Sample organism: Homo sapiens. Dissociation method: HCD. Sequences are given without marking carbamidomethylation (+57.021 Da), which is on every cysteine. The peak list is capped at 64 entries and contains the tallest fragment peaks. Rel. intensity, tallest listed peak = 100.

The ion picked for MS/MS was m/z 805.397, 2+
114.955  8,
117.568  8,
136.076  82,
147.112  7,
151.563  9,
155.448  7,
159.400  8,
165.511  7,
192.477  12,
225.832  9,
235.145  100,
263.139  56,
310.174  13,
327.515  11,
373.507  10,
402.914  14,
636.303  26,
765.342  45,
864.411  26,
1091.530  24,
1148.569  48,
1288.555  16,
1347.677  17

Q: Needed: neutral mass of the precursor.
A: Mass (neutral) 1608.779 Da, computed as (m/z − 1.00728) × 2.

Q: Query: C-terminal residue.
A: Residue: lysine (K).

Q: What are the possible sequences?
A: VYAQGNLVEYYYK
How sure: 99%
Runners-up: none close

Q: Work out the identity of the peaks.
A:
147.11  y1
310.17  y2
636.30  y4
765.34  y5
864.41  y6
1091.53  y8
1148.57  y9
1347.68  y11
263.14  b2
235.15  a2
136.08  immonium Y

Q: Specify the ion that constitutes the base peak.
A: Peak m/z 235.145 -> a2: the first 2 residues (VY), charge 1+, minus CO.

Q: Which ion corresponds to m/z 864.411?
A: m/z 864.411 is labelled y6, which refers to the last 6 residues (VEYYYK), charge 1+.